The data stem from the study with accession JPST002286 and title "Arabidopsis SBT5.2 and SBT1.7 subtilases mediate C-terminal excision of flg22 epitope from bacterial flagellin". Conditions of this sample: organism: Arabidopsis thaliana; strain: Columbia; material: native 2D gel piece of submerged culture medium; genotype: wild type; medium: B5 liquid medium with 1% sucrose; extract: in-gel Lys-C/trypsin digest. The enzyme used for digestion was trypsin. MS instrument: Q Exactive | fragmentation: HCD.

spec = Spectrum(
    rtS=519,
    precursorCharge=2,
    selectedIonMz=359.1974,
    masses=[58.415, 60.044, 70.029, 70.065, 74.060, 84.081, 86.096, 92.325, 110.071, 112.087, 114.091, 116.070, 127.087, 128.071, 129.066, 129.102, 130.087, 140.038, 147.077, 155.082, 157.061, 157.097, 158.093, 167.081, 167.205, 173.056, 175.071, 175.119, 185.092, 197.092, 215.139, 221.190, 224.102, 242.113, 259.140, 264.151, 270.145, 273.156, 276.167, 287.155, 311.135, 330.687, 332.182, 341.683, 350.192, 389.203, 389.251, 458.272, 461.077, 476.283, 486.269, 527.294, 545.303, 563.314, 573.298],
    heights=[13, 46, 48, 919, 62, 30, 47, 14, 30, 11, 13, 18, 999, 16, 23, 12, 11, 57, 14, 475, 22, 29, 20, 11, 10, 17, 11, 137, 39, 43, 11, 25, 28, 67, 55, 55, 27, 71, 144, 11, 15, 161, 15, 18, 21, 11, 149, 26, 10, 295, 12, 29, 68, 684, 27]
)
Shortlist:
- GPSSLTR: secure
Formula: C29H52N10O11 | Calculated mass: 716.3817 Da | Intensity explained: 89% | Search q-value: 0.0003 | Precursor neutral mass: 716.380 Da
Fragment matches: 175.119 is y1 | 276.167 is y2 | 389.251 is y3 | 476.283 is y4 | 563.314 is y5 | 330.687 is y6 2+ | 155.082 is b2 | 242.113 is b3 | 158.093 is y1-NH3 | 259.140 is y2-NH3 | 458.272 is y4-H2O | 545.303 is y5-H2O | 273.156 is y5-H2O 2+ | 224.102 is b3-H2O | 311.135 is b4-H2O | 127.087 is a2 | 350.192 is precursor-H2O 2+ | 147.077 is int. SS-CO | 157.061 is int. SS-H2O | 157.097 is int. PS-CO | 167.081 is int. PS-H2O | 175.071 is int. SS | 185.092 is int. PS | 215.139 is int. LT | 389.203 is int. SSLT | 60.044 is imm(S) | 70.065 is imm(P) | 74.060 is imm(T) | 86.096 is imm(L/I) | 112.087 is imm(R-NH3)